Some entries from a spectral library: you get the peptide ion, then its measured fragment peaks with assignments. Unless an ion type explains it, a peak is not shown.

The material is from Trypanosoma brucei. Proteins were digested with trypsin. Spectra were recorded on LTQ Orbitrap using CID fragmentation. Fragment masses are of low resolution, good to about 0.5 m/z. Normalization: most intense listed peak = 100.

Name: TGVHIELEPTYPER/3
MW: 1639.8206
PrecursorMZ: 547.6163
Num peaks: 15
381.75 100 y6^2
401.35 31 y3
431.40 16 b8-18^2
440.24 23 b8^2
508.24 4 b5
611.90 15 b11-18^2
620.87 11 b11^2
637.43 4 b6
665.42 9 y5
744.32 28 y6-18
750.45 9 b7
762.38 27 y6
763.37 4 y6 13C
879.45 96 b8
880.48 23 b8 13C
ID confidence: confident

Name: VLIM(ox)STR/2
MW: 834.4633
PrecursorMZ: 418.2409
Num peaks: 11
185.17 15 a2
213.10 21 b2
312.21 30 y5^2
363.24 8 y3
368.71 7 y6^2
408.91 38 p-18^2
510.24 26 y4
511.23 5 y4 13C
623.35 100 y5
624.40 29 y5 13C
736.37 5 y6
ID confidence: confident

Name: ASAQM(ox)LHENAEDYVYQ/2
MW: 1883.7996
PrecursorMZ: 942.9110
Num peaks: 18
310.22 11 y2
572.31 5 y4
738.82 11 b13^2
788.35 23 b14^2
816.37 5 y6
869.86 53 b15^2
884.26 4 b8
887.02 6 y7
907.45 4 y15^2
1069.33 5 b10
1130.31 5 y9
1198.51 17 b11
1313.37 7 b12
1476.46 17 b13
1557.42 8 b14-18
1575.53 100 b14
1576.51 20 b14 13C
1738.49 9 b15
ID confidence: confident